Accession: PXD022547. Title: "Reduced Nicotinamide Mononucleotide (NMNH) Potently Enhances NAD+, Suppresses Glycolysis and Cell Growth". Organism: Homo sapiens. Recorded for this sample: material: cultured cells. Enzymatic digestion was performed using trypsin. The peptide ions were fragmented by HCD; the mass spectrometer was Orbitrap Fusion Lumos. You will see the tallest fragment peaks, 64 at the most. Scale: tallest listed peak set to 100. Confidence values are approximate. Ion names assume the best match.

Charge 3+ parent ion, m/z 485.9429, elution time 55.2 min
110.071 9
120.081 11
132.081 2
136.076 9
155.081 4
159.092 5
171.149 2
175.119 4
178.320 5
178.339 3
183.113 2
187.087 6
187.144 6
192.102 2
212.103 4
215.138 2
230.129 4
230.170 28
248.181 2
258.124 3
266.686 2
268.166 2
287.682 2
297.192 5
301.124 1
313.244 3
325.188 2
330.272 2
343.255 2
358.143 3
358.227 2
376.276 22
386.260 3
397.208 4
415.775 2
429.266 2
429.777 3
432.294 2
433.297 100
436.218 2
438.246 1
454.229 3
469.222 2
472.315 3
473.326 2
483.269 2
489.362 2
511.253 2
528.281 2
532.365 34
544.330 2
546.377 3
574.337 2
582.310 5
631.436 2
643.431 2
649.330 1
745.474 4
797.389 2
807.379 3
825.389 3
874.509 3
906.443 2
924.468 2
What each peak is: y1 at 376.276, y2 at 433.297, y3 at 532.365, y3++ at 266.686, y4 at 631.436, y6 at 745.474, y7 at 874.509, b2 at 258.124, b5 at 469.222, b6 at 582.310, b9 at 825.389, b10 at 924.468, b9-H2O at 807.379, b10-H2O at 906.443, a2 at 230.129, a9 at 797.389, int(GP) at 155.081, int(GPG) at 212.103, int(PGL) at 268.166, int(GPGL) at 325.188, int(PGLE) at 397.208, int(PGLEG) at 454.229, int(PGLEGG) at 511.253, W immonium at 159.092, whole tag at 230.170
Best candidate: AWGPGLEGGVVGK[TMT6plex], probability 99%
Mods: a TMT 6/10/11-plex tag on K13 | Formula: C64[13C]4H107N16[15N]O18 | Backbone bonds with an ion: 8 of 12 | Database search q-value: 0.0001 | Protein: Filamin-A (FLNA, P21333) | Protein positions: 581-593 | Observed mass: 1454.807 Da | Residues the ladder does not order: A1-W2, G3-G5